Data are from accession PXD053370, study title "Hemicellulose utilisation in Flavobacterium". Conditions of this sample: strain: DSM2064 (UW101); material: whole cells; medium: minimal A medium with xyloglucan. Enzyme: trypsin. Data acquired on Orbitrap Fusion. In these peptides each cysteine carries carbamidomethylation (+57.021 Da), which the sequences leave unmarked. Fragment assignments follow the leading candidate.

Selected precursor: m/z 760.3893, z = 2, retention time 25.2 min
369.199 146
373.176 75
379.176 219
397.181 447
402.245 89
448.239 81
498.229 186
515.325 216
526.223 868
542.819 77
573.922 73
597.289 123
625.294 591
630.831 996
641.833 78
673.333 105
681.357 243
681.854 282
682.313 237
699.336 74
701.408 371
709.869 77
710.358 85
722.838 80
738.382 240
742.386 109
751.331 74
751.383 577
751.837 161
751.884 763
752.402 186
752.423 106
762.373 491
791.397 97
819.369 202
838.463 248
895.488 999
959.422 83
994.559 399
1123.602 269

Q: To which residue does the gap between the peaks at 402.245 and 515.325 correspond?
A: Observed 113.080, residue mass 113.084, matched to leucine or isoleucine (L/I).

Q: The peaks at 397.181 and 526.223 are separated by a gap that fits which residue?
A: Subtraction gives 129.042, which matches the residue mass of glutamate (E) (129.043).

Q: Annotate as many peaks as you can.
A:
- 379.176: b4-H2O
- 397.181: b4
- 402.245: y3
- 498.229: a5
- 515.325: y4
- 526.223: b5
- 625.294: b6
- 630.831: y10 2+
- 673.333: b12 2+
- 681.357: y11 2+
- 681.854: y11 2+ isotope
- 682.313: b7
- 701.408: y5
- 709.869: y12 2+
- 751.383: precursor-H2O 2+
- 751.884: precursor-NH3 2+
- 819.369: b8
- 838.463: y6
- 895.488: y7
- 994.559: y8
- 1123.602: y9

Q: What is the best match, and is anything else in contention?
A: TGTHEVGHWLNLR
Assignment confidence: almost certain, 99%